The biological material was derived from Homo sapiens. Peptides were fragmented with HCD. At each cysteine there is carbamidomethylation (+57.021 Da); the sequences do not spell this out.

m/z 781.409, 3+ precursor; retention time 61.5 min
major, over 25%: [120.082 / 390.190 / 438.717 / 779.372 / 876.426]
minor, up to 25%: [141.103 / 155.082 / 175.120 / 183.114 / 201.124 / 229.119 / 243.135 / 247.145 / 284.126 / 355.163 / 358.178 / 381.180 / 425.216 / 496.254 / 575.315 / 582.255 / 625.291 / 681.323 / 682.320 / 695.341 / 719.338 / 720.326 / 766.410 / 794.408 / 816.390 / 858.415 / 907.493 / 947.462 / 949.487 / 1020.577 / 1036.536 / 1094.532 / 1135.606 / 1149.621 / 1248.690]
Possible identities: {"LSDELHVLIEVFAPPGEAYSR": "secure, 98%"}
Theoretical neutral mass: 2341.1954 Da
Matched intensity: 93%
Protein match: KH domain-containing, RNA-binding, signal transduction-associated protein 2 (KHDRBS2, Q5VWX1)
Protein's organism: Homo sapiens
Measured neutral mass: 2341.205 Da
Order not shown by the fragments: L1-S2, D3-H6, Y19-S20
Identified fragments: immonium F 120.08, PG internal 155.08, y1 175.12, b2-18 183.11, b2 201.12, EV internal 229.12, EL internal 243.14, VF internal 247.15, PGE internal 284.13, PGEA internal 355.16, y7-18(2+) 381.18, y7(2+) 390.19, y3 425.22, y8(2+) 438.72, y4 496.25, b10(2+) 575.32, y5 625.29, y6 682.32, b6 695.34, a7 766.41, y7 779.37, b7 794.41, y8-18 858.42, y8 876.43, b8 907.49, y9 947.46, b9 1020.58, y10 1094.53, b10 1149.62, b11 1248.69